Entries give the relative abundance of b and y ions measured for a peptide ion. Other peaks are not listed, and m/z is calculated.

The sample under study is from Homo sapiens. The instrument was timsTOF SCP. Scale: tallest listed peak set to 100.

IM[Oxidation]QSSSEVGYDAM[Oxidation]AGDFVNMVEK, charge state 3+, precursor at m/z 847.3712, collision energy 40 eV
m/z = 261.127, i = 50, ann = b_2
m/z = 389.185, i = 92, ann = b_3
m/z = 620.307, i = 100, ann = y_5
m/z = 650.281, i = 29, ann = b_6
m/z = 664.305, i = 77, ann = y_12++
m/z = 719.376, i = 72, ann = y_6
m/z = 779.324, i = 73, ann = b_7
m/z = 866.444, i = 73, ann = y_7
m/z = 878.392, i = 62, ann = b_8
m/z = 935.414, i = 41, ann = b_9
m/z = 1038.492, i = 50, ann = y_9
m/z = 1327.602, i = 8, ann = y_12

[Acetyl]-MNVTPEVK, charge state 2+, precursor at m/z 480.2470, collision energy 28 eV
m/z = 288.101, i = 60, ann = b_2
m/z = 375.224, i = 42, ann = y_3
m/z = 472.277, i = 100, ann = y_4
m/z = 488.217, i = 54, ann = b_4
m/z = 573.324, i = 82, ann = y_5
m/z = 672.393, i = 45, ann = y_6
m/z = 786.436, i = 54, ann = y_7

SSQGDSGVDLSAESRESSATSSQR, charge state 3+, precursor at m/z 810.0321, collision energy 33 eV
m/z = 360.151, i = 54, ann = b_4
m/z = 475.178, i = 52, ann = b_5
m/z = 562.210, i = 46, ann = b_6
m/z = 598.287, i = 56, ann = y_11++
m/z = 619.232, i = 50, ann = b_7
m/z = 662.808, i = 64, ann = y_12++
m/z = 698.327, i = 66, ann = y_13++
m/z = 718.300, i = 50, ann = b_8
m/z = 741.843, i = 58, ann = y_14++
m/z = 798.385, i = 65, ann = y_15++
m/z = 833.327, i = 34, ann = b_9
m/z = 855.898, i = 70, ann = y_16++
m/z = 905.432, i = 54, ann = y_17++
m/z = 952.433, i = 59, ann = y_9
m/z = 977.459, i = 85, ann = y_19++
m/z = 1034.973, i = 17, ann = y_20++
m/z = 1063.459, i = 100, ann = b_22++
m/z = 1063.483, i = 36, ann = y_21++

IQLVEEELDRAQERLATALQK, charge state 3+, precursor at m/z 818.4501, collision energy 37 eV
m/z = 355.234, i = 9, ann = b_3
m/z = 515.306, i = 89, ann = y_9++
m/z = 692.905, i = 37, ann = y_12++
m/z = 712.388, i = 37, ann = b_6
m/z = 871.481, i = 100, ann = y_15++
m/z = 936.003, i = 69, ann = y_16++
m/z = 1000.524, i = 23, ann = y_17++
m/z = 1033.547, i = 64, ann = b_18++
m/z = 1069.541, i = 30, ann = b_9
m/z = 1090.089, i = 73, ann = b_19++
m/z = 1154.119, i = 37, ann = b_20++
m/z = 1170.630, i = 70, ann = y_20++

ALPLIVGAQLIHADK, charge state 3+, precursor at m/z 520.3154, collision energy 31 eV
m/z = 262.140, i = 22, ann = y_2
m/z = 282.181, i = 36, ann = b_3
m/z = 333.177, i = 41, ann = y_3
m/z = 395.265, i = 26, ann = b_4
m/z = 412.735, i = 27, ann = y_7++
m/z = 448.253, i = 55, ann = y_8++
m/z = 470.236, i = 100, ann = y_4
m/z = 476.764, i = 74, ann = y_9++
m/z = 508.349, i = 19, ann = b_5
m/z = 526.298, i = 35, ann = y_10++
m/z = 582.840, i = 56, ann = y_11++
m/z = 583.320, i = 35, ann = y_5
m/z = 664.439, i = 32, ann = b_7
m/z = 687.909, i = 16, ann = y_13++
m/z = 696.404, i = 53, ann = y_6
m/z = 824.462, i = 22, ann = y_7
m/z = 895.500, i = 4, ann = y_8
m/z = 952.521, i = 45, ann = y_9
m/z = 1051.589, i = 32, ann = y_10
m/z = 1164.674, i = 26, ann = y_11

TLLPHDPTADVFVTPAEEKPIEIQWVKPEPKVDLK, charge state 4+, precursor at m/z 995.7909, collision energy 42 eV
m/z = 260.197, i = 70, ann = y_2
m/z = 328.223, i = 75, ann = b_3
m/z = 527.319, i = 82, ann = y_9++
m/z = 580.801, i = 85, ann = b_11++
m/z = 677.362, i = 100, ann = b_6
m/z = 703.869, i = 46, ann = b_13++
m/z = 754.393, i = 68, ann = b_14++
m/z = 828.483, i = 65, ann = y_7
m/z = 925.535, i = 39, ann = y_8

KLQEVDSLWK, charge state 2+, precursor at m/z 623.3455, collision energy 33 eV
m/z = 242.186, i = 39, ann = b_2
m/z = 333.192, i = 23, ann = y_2
m/z = 370.245, i = 33, ann = b_3
m/z = 446.276, i = 42, ann = y_3
m/z = 499.287, i = 20, ann = b_4
m/z = 533.308, i = 52, ann = y_4
m/z = 598.356, i = 31, ann = b_5
m/z = 648.335, i = 42, ann = y_5
m/z = 713.383, i = 42, ann = b_6
m/z = 747.404, i = 15, ann = y_6
m/z = 800.415, i = 47, ann = b_7
m/z = 876.446, i = 40, ann = y_7
m/z = 913.499, i = 100, ann = b_8
m/z = 1004.505, i = 42, ann = y_8
m/z = 1099.578, i = 25, ann = b_9
m/z = 1117.589, i = 15, ann = y_9

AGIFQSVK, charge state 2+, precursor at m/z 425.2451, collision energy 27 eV
m/z = 246.181, i = 31, ann = y_2
m/z = 333.213, i = 47, ann = y_3
m/z = 461.272, i = 100, ann = y_4
m/z = 608.340, i = 69, ann = y_5
m/z = 721.424, i = 49, ann = y_6
m/z = 778.446, i = 86, ann = y_7

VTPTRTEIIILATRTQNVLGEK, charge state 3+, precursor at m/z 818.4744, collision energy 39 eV
m/z = 333.177, i = 55, ann = y_3
m/z = 446.261, i = 47, ann = y_4
m/z = 545.329, i = 100, ann = y_5
m/z = 562.837, i = 40, ann = b_10++
m/z = 619.379, i = 52, ann = b_11++
m/z = 785.415, i = 46, ann = b_7
m/z = 888.479, i = 63, ann = y_8
m/z = 1061.123, i = 73, ann = b_19++
m/z = 1329.749, i = 28, ann = y_12